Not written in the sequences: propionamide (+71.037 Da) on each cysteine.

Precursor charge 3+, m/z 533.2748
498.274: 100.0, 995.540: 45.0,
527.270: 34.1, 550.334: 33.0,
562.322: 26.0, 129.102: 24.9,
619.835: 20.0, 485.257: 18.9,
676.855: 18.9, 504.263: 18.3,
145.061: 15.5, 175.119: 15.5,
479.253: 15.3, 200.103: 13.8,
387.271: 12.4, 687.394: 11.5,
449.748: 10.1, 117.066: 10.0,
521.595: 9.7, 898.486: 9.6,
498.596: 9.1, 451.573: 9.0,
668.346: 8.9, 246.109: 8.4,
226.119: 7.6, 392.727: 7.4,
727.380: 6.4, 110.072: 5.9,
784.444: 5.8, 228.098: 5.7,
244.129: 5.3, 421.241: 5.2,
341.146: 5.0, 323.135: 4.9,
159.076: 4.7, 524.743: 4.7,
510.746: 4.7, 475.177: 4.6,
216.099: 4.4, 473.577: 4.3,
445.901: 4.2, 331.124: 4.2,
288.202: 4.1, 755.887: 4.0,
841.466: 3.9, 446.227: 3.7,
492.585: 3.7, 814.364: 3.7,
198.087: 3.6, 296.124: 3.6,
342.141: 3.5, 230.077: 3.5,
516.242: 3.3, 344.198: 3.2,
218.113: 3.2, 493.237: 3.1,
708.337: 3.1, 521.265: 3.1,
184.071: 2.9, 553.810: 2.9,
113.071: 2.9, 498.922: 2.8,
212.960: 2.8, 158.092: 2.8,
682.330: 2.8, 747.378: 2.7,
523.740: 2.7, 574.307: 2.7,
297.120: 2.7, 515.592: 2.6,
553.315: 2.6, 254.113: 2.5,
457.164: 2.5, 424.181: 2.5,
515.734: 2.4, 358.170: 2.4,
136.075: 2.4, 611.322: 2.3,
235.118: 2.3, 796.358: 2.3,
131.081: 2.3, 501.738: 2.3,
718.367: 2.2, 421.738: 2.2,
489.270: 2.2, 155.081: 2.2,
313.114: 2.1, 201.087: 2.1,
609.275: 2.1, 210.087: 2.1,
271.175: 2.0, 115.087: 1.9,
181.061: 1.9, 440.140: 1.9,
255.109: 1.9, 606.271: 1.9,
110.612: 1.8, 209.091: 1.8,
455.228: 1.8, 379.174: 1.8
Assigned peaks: y1 175.119, y2 288.202, y3 387.271, y4 550.334, y5 687.394, y5²⁺ 344.198, y6 784.444, y6²⁺ 392.727, y7 841.466, y7²⁺ 421.241, y8 898.486, y8²⁺ 449.748, y9 995.540, y9²⁺ 498.274, y10²⁺ 562.322, y11²⁺ 619.835, y12²⁺ 676.855, y12³⁺ 451.573, y13²⁺ 727.380, y13³⁺ 485.257, y14²⁺ 755.887, y14³⁺ 504.263, b2 145.061, b3 246.109, b5 475.177, b8²⁺ 379.174, b9 814.364, b11²⁺ 524.743, b12²⁺ 606.271, y1-NH3 158.092, y2-NH3 271.175, y10-NH3²⁺ 553.810, y11-NH3²⁺ 611.322, y12-NH3²⁺ 668.346, y13-H2O²⁺ 718.367, y14-NH3²⁺ 747.378, b3-H2O 228.098, b4-H2O 342.141, b5-H2O 457.164, b9-H2O 796.358, b11-H2O²⁺ 515.734, a2 117.066, a3 218.113, p-H2O³⁺ 527.270, GT-CO internal 131.081, PG internal 155.081, GT internal 159.076, TN-H2O internal 198.087, TN internal 216.099, ND internal 230.077, PH internal 235.118, DK internal 244.129, TND-H2O internal 313.114, TND internal 331.124, NDK internal 358.170, PGGPHY internal 609.275, imm. H 110.072, imm. Y 136.075
Ranking:
- SGTNDKPGGPHYVLR (prob. 99%)
Modifications: none
Formula: C69H108N22O22
Matched intensity: 75%
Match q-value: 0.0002
Taxon: Bos taurus

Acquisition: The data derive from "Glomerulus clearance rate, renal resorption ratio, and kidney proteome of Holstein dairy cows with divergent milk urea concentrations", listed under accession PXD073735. The sample originates from Bos taurus. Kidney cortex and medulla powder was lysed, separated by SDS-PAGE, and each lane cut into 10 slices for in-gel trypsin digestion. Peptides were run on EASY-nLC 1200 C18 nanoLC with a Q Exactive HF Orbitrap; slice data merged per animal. Sample details: strain: German Holstein; material: kidney cortex and medulla; medium: total mixed ration, 15% crude protein. The digesting enzyme was trypsin. Measurements were performed with Q Exactive HF as the instrument.